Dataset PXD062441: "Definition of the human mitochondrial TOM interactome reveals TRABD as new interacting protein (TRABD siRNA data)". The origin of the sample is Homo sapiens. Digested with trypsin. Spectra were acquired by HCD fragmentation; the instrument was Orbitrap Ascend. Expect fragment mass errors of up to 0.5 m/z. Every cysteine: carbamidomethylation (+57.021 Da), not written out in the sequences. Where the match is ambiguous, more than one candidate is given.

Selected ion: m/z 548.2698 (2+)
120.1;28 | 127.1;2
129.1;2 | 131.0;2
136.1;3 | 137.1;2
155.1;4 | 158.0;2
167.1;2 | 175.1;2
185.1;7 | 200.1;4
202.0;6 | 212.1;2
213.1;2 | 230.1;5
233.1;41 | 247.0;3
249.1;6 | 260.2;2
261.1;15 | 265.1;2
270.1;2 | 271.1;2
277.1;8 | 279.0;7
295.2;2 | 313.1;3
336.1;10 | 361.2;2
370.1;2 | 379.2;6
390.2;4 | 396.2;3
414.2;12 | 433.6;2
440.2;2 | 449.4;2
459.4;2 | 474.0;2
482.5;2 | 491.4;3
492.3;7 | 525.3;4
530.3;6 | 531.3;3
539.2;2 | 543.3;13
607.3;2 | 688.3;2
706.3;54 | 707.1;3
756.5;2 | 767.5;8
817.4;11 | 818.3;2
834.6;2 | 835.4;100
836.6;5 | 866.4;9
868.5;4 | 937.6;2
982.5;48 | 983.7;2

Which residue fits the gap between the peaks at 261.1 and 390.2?
Gap 129.1: glutamate (E), residue mass 129.0.

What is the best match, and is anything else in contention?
{"IFEYETQR[+10.0083]": "99%"}

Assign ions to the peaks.
- 185.1: y1
- 313.1: y2
- 414.2: y3
- 543.3: y4
- 706.3: y5
- 835.4: y6
- 982.5: y7
- 261.1: b2
- 390.2: b3
- 295.2: y2-H2O
- 396.2: y3-H2O
- 817.4: y6-H2O
- 233.1: a2
- 120.1: imm(F)
- 136.1: imm(Y)
- 836.6: y6 iso1

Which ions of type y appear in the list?
y1, y2, y3, y4, y5, y6 and y7.

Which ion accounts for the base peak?
Assignment for m/z 835.4: y6, i.e. the last 6 residues (EYETQR), charge 1+.